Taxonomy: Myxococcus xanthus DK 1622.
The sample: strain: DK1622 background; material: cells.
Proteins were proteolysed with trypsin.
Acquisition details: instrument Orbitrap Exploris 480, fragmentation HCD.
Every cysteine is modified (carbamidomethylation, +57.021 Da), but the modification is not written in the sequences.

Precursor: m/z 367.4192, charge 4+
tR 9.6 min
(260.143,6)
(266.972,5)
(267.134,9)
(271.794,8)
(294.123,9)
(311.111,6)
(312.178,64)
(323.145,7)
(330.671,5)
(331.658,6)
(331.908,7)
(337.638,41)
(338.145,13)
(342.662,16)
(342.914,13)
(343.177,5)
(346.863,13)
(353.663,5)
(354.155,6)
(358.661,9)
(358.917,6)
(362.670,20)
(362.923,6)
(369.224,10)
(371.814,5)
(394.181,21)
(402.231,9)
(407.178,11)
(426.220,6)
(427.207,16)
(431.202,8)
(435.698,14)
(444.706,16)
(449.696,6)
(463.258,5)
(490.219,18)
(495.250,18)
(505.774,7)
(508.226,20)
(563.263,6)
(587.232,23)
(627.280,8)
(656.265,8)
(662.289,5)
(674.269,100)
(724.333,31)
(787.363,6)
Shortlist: {"KMM(+15.99)TATLSCDHR": "leaning, 80%", "KM(+15.99)MTATLSCDHR": "doubtful, 15%"}
The site of the modification is ambiguous.
Protein match: Acetyltransferase component of pyruvate dehydrogenase complex (pdhC, Q1D8Y6) | Position in protein: 490-501 | Observed mass: 1465.648 Da
Fragment assignments (first sequence): b(2) = 260.14, y(4)++ = 294.12, y(2) = 312.18, b(6)-H2O++ = 331.66, y(5)++ = 337.64, prec-H2O++++ = 362.92, y(6)++ = 394.18, b(3) = 407.18, y(3) = 427.21, y(7)-H2O++ = 435.70, y(7)++ = 444.71, b(4)-H2O = 490.22, b(4) = 508.23, y(4) = 587.23, y(5)-H2O = 656.27, y(5) = 674.27, y(6) = 787.36